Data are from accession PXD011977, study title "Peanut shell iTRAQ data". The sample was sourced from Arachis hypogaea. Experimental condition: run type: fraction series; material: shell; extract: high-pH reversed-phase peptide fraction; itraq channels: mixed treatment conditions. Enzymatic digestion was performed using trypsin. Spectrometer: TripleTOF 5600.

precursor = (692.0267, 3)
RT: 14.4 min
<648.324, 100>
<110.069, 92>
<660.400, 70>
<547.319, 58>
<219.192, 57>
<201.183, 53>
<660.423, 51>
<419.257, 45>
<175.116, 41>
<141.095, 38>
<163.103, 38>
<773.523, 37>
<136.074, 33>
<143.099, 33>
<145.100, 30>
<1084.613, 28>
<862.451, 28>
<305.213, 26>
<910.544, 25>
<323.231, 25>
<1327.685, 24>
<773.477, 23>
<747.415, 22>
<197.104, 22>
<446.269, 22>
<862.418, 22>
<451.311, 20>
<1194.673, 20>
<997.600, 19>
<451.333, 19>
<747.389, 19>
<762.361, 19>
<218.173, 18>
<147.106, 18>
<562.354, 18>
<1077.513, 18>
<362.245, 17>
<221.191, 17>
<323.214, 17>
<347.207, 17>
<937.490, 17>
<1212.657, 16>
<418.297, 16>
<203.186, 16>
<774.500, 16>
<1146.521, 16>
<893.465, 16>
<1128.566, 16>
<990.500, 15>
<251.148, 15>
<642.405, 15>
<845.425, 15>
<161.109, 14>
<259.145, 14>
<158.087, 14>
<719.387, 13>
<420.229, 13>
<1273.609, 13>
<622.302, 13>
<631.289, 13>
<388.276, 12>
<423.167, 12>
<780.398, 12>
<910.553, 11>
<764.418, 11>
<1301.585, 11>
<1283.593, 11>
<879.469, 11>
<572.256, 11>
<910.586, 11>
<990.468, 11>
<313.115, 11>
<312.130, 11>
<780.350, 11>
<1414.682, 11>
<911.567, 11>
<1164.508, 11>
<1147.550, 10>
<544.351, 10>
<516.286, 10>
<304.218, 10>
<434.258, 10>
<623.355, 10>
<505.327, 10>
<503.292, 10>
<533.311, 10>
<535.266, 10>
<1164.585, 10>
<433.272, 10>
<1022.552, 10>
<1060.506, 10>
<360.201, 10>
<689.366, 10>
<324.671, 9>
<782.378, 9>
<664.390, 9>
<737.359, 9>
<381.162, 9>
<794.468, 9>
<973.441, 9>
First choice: [iTRAQ8plex]-NNDVDQSSHLLTVATR [0.99]
Modified residues: an iTRAQ 8-plex tag on the N-terminus
Chemical formula: C79[13C]7H144N27[15N]O31
Calculated mass: 2073.0757 Da
Error: -8.4 ppm
Matched intensity: 40%
Bonds covered: 13 of 15
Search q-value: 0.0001
Stretches of unproven order: N2-D3, A14-T15
Peak assignments: b3 648.324, imm H 110.069, y6 660.400, y5 547.319, b1 419.257, y1 175.116, y10 1084.613, cleaved tag 305.213, y8 910.544, y12 1327.685, y7 773.477, y4 446.269, b5 862.418, y11-18 1194.673, b4 747.389, b7 1077.513, y3 347.207, y11 1212.657, b8-18 1146.521, y6-18 642.405, y2-17 259.145, a9 1273.609, b3-17 631.289, b9 1301.585, b9-18 1283.593, b6 990.468, internal SSH 312.130, b10 1414.682, b7-17 1060.506, b6-17 973.441